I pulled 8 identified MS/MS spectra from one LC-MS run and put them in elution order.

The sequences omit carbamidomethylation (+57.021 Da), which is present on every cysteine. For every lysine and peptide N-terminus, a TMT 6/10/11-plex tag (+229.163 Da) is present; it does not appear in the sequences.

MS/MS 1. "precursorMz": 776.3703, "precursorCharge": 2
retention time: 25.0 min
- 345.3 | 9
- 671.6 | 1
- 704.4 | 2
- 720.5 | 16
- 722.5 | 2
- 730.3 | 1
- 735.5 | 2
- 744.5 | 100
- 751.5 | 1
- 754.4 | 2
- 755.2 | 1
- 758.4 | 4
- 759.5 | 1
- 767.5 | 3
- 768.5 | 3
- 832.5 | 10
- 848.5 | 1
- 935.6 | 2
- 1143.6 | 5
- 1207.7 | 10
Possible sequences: {"DPYDQSPM(+15.99)TPR": "90%"}
Matched intensity: 29%
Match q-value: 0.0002
Species: Homo sapiens
Order not fixed by the main ion series: P2-D4, P7-R11
Fragment matches:
- 345.3: b1
- 704.4: y6
- 720.5: b4
- 767.5: p-H2O²⁺
- 832.5: y7
- 848.5: b5
- 935.6: b6
- 1207.7: y10

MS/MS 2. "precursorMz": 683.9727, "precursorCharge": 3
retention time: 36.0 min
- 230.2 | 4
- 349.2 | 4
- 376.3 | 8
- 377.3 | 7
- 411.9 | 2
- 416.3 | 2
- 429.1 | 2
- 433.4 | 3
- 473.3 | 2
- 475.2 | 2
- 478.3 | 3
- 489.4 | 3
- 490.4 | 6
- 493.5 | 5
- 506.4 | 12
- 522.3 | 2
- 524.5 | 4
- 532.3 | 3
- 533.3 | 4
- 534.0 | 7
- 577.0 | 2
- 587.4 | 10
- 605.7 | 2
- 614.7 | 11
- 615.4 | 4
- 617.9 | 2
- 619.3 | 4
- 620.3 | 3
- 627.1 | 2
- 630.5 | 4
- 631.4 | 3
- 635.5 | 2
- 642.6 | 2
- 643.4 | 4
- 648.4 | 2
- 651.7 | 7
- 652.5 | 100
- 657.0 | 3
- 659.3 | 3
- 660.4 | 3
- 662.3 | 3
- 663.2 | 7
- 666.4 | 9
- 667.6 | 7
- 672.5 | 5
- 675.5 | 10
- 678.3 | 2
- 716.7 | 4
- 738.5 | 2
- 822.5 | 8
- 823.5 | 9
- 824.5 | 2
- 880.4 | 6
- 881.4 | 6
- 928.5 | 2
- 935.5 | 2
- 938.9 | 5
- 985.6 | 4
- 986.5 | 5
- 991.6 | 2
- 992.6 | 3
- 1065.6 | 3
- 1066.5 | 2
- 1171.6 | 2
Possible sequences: {"GGGGSGGYYGQGGM(+15.99)SGGGWR": "90%"}
Matched intensity: 15%
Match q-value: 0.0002
Species: Homo sapiens
Order not fixed by the main ion series: G1-G7, G10-Q11, G13-M14, G16-R20
Fragment matches:
- 532.3: y5
- 533.3: y11²⁺
- 614.7: b12²⁺ or y12²⁺
- 619.3: y6
- 659.3: b7
- 822.5: b8
- 823.5: y8
- 824.5: y8+i
- 880.4: y9
- 985.6: b9
- 1065.6: y11

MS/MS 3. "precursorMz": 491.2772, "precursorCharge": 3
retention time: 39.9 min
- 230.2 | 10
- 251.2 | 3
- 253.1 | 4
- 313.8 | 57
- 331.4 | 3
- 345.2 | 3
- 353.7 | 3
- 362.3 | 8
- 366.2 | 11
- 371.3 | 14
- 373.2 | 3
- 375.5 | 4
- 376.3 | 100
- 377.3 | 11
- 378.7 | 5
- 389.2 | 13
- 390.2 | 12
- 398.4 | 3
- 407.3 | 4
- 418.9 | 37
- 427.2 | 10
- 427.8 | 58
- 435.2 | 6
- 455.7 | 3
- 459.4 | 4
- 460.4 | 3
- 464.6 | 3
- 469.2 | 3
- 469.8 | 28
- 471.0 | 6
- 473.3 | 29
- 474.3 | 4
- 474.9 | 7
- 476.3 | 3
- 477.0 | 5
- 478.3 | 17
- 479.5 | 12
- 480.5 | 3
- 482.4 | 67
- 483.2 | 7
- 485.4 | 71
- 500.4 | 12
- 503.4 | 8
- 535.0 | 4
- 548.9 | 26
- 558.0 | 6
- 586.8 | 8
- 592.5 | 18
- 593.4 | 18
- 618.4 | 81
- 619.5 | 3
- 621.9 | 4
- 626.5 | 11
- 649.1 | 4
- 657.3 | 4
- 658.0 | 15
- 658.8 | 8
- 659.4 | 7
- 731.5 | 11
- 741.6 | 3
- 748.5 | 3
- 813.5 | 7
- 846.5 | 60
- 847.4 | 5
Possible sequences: {"GSEDIDHLK": "99%"}
Matched intensity: 52%
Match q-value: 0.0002
Species: Homo sapiens
Order not fixed by the main ion series: S2-E3, H7-L8
Fragment matches:
- 313.8: y3²⁺
- 366.2: b5²⁺
- 371.3: y4²⁺
- 376.3: y1
- 377.3: y1+i
- 418.9: y5-H2O²⁺
- 427.8: y5²⁺
- 503.4: b3
- 548.9: b8²⁺
- 593.4: y8²⁺
- 618.4: b4
- 619.5: b4+i
- 626.5: y3
- 731.5: b5
- 741.6: y4
- 846.5: b6
- 847.4: b6+i

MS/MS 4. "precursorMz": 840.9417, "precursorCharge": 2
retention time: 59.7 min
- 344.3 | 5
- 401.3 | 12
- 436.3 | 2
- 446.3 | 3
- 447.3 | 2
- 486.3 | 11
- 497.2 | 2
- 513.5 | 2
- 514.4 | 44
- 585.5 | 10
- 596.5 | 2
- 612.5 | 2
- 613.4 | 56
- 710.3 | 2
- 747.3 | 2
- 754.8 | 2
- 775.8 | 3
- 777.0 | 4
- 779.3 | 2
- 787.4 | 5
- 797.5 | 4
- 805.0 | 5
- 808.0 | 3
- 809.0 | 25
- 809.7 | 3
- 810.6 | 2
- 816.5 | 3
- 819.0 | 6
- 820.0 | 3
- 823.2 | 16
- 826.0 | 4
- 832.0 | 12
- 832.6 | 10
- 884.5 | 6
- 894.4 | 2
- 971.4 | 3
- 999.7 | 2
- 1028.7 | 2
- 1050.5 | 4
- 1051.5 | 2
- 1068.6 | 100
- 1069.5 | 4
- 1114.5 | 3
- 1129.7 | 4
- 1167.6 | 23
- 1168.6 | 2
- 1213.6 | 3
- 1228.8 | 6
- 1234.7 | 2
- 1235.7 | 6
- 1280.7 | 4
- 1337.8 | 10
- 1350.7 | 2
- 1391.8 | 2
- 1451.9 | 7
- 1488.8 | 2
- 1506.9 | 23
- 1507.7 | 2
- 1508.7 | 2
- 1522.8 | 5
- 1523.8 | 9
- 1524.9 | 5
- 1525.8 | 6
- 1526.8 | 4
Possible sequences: {"NGLVPSSSGTVYDR": "99%"}
Matched intensity: 66%
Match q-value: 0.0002
Species: Homo sapiens
Order not fixed by the main ion series: S6-T10
Fragment matches:
- 344.3: b1
- 401.3: b2
- 436.3: y3-NH3
- 486.3: a3 or y9²⁺
- 514.4: b3
- 585.5: a4
- 596.5: b4-NH3
- 613.4: b4
- 832.0: p-H2O²⁺
- 971.4: y9
- 1050.5: y10-H2O
- 1068.6: y10
- 1069.5: y10+i
- 1129.7: b10
- 1167.6: y11
- 1168.6: y11+i
- 1228.8: b11
- 1280.7: y12
- 1337.8: y13
- 1391.8: b12
- 1488.8: b13-H2O
- 1506.9: b13
- 1507.7: b13+i

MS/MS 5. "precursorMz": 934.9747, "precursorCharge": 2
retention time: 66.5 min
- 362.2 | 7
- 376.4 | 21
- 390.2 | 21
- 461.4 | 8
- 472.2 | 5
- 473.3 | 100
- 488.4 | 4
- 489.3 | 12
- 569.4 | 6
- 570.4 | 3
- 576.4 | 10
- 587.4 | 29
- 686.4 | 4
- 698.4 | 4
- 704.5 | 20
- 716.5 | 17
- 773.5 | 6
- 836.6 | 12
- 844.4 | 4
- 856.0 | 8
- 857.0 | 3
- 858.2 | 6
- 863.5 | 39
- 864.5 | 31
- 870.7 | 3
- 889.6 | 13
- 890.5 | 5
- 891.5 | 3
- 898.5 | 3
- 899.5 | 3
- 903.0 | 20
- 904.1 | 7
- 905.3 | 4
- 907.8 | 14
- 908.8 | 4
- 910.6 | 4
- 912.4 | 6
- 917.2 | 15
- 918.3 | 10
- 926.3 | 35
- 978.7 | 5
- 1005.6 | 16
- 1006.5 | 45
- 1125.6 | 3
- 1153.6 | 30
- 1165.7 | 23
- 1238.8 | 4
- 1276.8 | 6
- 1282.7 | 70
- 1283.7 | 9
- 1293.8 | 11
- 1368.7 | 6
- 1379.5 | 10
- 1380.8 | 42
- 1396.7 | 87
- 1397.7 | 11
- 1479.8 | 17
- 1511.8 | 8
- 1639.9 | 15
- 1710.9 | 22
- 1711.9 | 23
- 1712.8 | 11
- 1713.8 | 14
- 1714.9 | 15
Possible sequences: {"CVSQCAAFENPK": "99%"}
Matched intensity: 70%
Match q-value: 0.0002
Species: Homo sapiens
Order not fixed by the main ion series: none
Fragment matches:
- 362.2: a1
- 376.4: y1
- 390.2: b1
- 461.4: a2
- 473.3: y2
- 489.3: b2
- 569.4: y3-H2O
- 576.4: b3
- 587.4: y3
- 686.4: b4-H2O
- 698.4: y4-H2O
- 704.5: b4
- 716.5: y4
- 836.6: a5
- 863.5: y5
- 926.3: p-H2O²⁺
- 1005.6: y7
- 1006.5: b7
- 1125.6: a8
- 1153.6: b8
- 1165.7: y8
- 1276.8: y9-NH3
- 1282.7: b9
- 1283.7: b9+i
- 1293.8: y9
- 1368.7: a10
- 1380.8: y10
- 1396.7: b10
- 1397.7: b10+i
- 1479.8: y11

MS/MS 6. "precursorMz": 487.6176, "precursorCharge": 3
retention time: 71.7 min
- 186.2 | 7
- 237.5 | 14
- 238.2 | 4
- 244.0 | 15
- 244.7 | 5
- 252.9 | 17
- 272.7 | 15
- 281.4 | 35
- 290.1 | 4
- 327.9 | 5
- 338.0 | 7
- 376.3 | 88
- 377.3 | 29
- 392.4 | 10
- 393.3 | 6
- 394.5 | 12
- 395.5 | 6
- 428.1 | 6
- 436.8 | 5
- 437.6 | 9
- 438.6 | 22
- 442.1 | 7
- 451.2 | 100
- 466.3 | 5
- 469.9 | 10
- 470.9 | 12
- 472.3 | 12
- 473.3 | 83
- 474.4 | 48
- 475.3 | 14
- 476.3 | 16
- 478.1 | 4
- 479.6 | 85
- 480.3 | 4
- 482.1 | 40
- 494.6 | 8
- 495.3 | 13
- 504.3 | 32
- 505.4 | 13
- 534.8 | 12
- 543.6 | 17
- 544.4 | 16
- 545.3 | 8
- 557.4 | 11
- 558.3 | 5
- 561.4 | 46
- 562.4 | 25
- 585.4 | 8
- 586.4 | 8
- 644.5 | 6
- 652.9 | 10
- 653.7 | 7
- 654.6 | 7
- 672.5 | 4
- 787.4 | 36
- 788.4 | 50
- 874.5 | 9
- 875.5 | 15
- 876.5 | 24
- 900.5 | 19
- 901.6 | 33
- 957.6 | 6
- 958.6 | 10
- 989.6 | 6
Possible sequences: {"EVVDDLGQK": "99%"}
Matched intensity: 46%
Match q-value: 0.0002
Species: Homo sapiens
Order not fixed by the main ion series: E1-V3
Fragment matches:
- 252.9: y2²⁺
- 281.4: y3²⁺
- 327.9: b4-H2O²⁺
- 338.0: y4²⁺
- 376.3: y1
- 377.3: y1+i
- 394.5: b5²⁺
- 451.2: b6²⁺
- 479.6: b7²⁺
- 504.3: y2
- 505.4: y2+i
- 543.6: b8²⁺ or y8-NH3²⁺
- 557.4: b3
- 558.3: b3+i
- 561.4: y3
- 672.5: b4
- 787.4: b5
- 900.5: b6
- 957.6: b7

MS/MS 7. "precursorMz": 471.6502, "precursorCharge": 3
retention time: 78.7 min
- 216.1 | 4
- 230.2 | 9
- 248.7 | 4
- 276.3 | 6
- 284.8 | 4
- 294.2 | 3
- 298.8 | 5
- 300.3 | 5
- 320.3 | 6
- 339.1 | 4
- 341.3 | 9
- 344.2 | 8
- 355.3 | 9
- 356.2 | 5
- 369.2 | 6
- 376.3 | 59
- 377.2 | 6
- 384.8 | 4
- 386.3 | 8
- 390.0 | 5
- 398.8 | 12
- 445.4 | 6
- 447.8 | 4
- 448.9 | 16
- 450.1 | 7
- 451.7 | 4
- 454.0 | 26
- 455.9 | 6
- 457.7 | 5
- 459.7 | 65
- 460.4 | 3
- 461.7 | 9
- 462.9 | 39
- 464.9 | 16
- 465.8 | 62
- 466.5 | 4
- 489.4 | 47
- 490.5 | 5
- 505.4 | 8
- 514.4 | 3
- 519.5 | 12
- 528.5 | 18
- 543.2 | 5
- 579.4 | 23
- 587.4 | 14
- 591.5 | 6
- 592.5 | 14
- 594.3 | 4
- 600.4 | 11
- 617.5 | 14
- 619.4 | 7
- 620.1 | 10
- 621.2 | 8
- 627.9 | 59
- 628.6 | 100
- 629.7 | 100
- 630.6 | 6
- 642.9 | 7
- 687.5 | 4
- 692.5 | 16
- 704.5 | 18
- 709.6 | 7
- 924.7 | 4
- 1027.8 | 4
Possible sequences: {"RPLLSQLK": "99%"}
Matched intensity: 33%
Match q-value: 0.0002
Species: Homo sapiens
Order not fixed by the main ion series: P2-L4
Fragment matches:
- 355.3: b4²⁺
- 376.3: y1
- 377.2: y1+i
- 386.3: b1
- 398.8: b5²⁺
- 454.0: b6-H2O²⁺
- 462.9: b6²⁺
- 489.4: y2
- 490.5: y2+i
- 514.4: y7²⁺
- 519.5: b7²⁺
- 579.4: b3-NH3
- 600.4: y3-NH3
- 617.5: y3
- 692.5: b4-NH3
- 704.5: y4
- 709.6: b4
- 924.7: b6
- 1027.8: y7

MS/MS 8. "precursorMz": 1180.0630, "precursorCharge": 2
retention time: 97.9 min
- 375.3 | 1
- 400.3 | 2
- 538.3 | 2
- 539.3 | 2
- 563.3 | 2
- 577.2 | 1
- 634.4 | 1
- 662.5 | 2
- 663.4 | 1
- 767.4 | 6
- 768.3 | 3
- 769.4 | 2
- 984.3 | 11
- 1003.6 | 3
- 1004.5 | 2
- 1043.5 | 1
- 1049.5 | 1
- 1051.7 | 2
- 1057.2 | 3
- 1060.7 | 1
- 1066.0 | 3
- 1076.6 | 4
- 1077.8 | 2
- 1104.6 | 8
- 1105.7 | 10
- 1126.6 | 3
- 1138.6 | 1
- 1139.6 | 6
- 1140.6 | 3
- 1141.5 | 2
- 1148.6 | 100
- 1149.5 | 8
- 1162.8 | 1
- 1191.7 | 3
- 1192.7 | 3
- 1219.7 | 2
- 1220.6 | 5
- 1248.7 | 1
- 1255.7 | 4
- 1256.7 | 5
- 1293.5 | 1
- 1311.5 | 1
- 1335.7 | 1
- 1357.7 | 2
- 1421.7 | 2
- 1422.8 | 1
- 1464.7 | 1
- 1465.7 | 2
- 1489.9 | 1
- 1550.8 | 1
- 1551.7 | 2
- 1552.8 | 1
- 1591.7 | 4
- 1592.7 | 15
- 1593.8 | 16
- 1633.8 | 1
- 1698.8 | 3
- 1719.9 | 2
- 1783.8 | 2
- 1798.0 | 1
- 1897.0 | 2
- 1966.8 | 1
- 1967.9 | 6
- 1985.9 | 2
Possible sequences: {"GIYVM(+15.99)ESDDTPVTESDLSR": "90%"}
Matched intensity: 8%
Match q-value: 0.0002
Species: Homo sapiens
Order not fixed by the main ion series: G1-Y3, V4-D9, P11-R19
Fragment matches:
- 563.3: b3
- 1003.6: y9
- 1004.5: y9+i
- 1104.6: y10
- 1255.7: b9
- 1967.9: b16-NH3

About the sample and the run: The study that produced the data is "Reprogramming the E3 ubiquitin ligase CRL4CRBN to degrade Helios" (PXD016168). Species: Homo sapiens. The sample: run type: fraction series; strain: Jurkat; material: cells; health: T-cell acute lymphoblastic leukemia cell line; time: 4 hours; tmt channels: vehicle (DMSO) x3, ALV1 1 µM, ALV2 1 µM; fraction: 20. Proteins were subjected to digestion with trypsin. Spectra were recorded on Orbitrap Fusion Lumos using CID fragmentation. Expect fragment mass errors of up to 0.5 m/z.